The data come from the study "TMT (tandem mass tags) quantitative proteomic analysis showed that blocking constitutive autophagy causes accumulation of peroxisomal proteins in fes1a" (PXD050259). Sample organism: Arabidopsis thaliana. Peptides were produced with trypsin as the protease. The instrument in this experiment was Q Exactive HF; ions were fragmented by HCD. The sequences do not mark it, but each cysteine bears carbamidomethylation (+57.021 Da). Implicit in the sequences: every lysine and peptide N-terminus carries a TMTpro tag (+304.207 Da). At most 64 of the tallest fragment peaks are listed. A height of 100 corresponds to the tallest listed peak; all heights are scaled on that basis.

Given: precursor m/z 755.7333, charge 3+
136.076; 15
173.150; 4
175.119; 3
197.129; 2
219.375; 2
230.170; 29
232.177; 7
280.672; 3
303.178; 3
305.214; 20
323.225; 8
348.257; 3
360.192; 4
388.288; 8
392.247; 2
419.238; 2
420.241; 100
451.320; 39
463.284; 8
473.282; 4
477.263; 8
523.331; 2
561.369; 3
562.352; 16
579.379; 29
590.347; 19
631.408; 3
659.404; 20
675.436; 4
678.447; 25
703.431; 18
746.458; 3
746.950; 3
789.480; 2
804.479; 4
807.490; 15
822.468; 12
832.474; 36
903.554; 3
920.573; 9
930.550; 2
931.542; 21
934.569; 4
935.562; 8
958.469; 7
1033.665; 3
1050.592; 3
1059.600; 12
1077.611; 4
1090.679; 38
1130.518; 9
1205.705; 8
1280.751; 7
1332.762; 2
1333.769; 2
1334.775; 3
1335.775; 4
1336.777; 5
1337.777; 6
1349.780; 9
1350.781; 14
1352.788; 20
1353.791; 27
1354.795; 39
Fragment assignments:
ion	m/z
y1+	175.12
y3+	303.18
y5+	473.28
y10+	958.47
y12+	1130.52
b1+	392.25
b2+	463.28
b4+	659.40
b5+	822.47
a4+	631.41
imm Y	136.08
intact tag	305.21
Proposed sequence: SAPVYITVGDGGNQEGLAGR
Confidence: very likely
Modified residues: only the fixed ones
Formula: C91[13C]7H158N26[15N]2O33
Monoisotopic mass: 2264.1722 Da
Mass error: +2.6 ppm
Share of listed intensity explained: 14%
Cleavages seen: 9 of 19
Order not shown by the fragments: P3-V4, I6-V8, G9-D10, G11-E15, G16-L17, A18-G19